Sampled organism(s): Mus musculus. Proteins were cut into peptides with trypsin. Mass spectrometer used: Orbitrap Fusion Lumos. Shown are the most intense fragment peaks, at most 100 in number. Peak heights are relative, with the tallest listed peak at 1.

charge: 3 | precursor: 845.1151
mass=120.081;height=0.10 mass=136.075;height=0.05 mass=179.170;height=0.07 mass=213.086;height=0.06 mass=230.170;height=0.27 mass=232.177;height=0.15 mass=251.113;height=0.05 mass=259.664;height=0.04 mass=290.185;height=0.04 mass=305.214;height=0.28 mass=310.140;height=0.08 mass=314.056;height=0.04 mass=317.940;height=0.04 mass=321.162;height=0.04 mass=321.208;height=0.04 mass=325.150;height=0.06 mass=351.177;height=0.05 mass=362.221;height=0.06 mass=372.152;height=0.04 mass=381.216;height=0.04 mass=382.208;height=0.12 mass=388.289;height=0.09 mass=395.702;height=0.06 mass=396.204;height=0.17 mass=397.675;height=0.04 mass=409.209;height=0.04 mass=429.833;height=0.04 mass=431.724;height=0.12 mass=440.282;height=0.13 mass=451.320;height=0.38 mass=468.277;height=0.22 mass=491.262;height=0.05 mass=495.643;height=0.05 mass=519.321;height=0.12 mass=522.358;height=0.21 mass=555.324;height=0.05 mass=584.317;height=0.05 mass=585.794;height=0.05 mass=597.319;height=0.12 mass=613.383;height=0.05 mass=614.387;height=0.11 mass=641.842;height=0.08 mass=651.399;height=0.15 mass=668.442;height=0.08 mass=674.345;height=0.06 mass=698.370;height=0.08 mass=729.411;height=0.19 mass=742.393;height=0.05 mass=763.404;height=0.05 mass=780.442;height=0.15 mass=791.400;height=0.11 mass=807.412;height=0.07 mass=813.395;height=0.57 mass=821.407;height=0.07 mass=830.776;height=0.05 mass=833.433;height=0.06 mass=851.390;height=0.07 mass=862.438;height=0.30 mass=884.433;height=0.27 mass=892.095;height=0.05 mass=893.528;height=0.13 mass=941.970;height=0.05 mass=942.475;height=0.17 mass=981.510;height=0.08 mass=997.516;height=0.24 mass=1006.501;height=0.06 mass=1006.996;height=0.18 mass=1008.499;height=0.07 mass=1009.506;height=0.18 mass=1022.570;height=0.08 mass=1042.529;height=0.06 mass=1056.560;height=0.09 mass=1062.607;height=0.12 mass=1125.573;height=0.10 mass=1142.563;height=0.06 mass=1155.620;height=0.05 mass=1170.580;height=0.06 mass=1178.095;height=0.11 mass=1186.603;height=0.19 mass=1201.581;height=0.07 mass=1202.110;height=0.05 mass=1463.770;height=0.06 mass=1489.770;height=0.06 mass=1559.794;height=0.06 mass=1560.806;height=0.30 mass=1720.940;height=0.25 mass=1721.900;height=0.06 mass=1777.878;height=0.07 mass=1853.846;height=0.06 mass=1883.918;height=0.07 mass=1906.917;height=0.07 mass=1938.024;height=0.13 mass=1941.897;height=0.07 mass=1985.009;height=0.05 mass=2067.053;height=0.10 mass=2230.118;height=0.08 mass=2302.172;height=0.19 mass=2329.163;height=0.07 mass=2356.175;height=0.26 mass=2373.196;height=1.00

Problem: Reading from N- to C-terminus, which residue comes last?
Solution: K (lysine).

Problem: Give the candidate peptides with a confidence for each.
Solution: [+304.2071]-YETDAIQRTEELEEAK[+304.2071] (0.99)

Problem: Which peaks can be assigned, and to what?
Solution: imm. Y (136.075), cleaved tag (305.214), y4-NH3++ (382.208), a1 (440.282), y1 (451.320), b1 (468.277), y2 (522.358), b2 (597.319), y3 (651.399), b3 (698.370), y4 (780.442), b4 (813.395), b5 (884.433), y5 (893.528), b13++ (941.970), b6 (997.516), b14++ (1006.501), y6 (1022.570), b7 (1125.573), y12 (1720.940)

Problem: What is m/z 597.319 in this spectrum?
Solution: Assignment for m/z 597.319: b2, i.e. the first 2 residues (YE), charge 1+.